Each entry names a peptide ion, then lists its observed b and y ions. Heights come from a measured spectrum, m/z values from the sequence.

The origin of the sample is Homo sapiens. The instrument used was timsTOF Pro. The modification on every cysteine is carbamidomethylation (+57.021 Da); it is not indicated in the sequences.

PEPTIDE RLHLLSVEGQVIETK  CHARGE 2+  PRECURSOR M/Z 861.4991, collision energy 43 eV
377.203; 68 y3 | 490.287; 38 y4 | 520.335; 94 b4 | 589.356; 39 y5 | 633.419; 22 b5 | 774.436; 65 y7 | 819.520; 29 b7 | 903.478; 49 y8 | 948.562; 50 b8 | 1089.579; 100 y10 |
1232.711; 69 b11 | 1345.795; 29 b12

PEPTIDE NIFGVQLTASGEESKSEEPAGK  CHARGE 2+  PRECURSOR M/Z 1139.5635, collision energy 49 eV
372.224; 75 y4 | 432.224; 60 b4 | 659.351; 52 b6 | 717.341; 44 y7 | 772.435; 77 b7 | 873.483; 100 b8 | 932.468; 28 y9 | 944.520; 54 b9 | 1217.616; 26 b12 | 1247.575; 46 y12 |
1334.607; 44 y13 | 1405.644; 24 y14 | 1506.692; 27 y15

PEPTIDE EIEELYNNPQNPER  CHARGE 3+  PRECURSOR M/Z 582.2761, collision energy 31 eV
370.688; 82 y6(2+) | 372.177; 53 b3 | 501.219; 42 b4 | 515.257; 67 y4 | 614.303; 40 b5 | 740.369; 100 y6 | 1005.452; 64 b8 | 1102.505; 22 b9

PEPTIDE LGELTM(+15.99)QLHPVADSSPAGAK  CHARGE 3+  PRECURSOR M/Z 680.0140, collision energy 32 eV
300.155; 29 b3 | 413.239; 31 b4 | 520.266; 38 b9(2+) | 530.293; 23 y6 | 568.788; 25 y12(2+) | 568.792; 11 b10(2+) | 617.325; 29 y7 | 618.326; 32 b11(2+) | 732.352; 23 y8 | 762.877; 40 y15(2+) |
789.381; 31 b7 | 803.389; 40 y9 | 813.401; 100 y16(2+) | 869.943; 32 y17(2+) | 934.465; 25 y18(2+) | 962.975; 34 y19(2+) | 999.511; 26 y11 | 1136.569; 35 y12 | 1136.577; 25 b10 | 1249.654; 66 y13

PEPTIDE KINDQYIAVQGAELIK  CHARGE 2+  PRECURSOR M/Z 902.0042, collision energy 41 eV
356.229; 56 b3 | 373.281; 76 y3 | 502.324; 100 y4 | 599.315; 48 b5 | 630.382; 66 y6 | 857.509; 62 y8 | 875.462; 69 b7 | 928.546; 36 y9 | 1041.630; 16 y10 | 1045.568; 80 b9 |
1173.626; 53 b10 | 1204.694; 96 y11

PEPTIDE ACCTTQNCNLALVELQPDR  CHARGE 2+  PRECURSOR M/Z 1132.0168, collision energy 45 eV
515.257; 95 y4 | 722.260; 9 b6 | 757.384; 86 y6 | 836.303; 51 b7 | 856.452; 100 y7 | 969.536; 55 y8 | 1223.460; 46 b10

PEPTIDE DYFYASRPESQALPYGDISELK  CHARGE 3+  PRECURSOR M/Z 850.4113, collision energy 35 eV
279.098; 52 b2 | 426.166; 57 b3 | 452.203; 66 b7(2+) | 476.271; 45 y4 | 511.264; 100 y9(2+) | 567.806; 53 y10(2+) | 589.229; 47 b4 | 589.356; 34 y5 | 660.266; 28 b5 | 672.796; 68 b11(2+) |
708.315; 91 b12(2+) | 747.298; 57 b6 | 761.404; 43 y7 | 764.857; 89 b13(2+) | 823.917; 37 y15(2+) | 903.400; 43 b7 | 924.467; 21 y8 | 945.484; 22 y17(2+) | 981.002; 39 y18(2+) | 1021.520; 66 y9 |
1062.534; 57 y19(2+) | 1129.495; 32 b9 | 1134.604; 11 y10 | 1136.068; 81 y20(2+) | 1216.527; 21 b10 | 1415.623; 51 b12 | 1528.707; 15 b13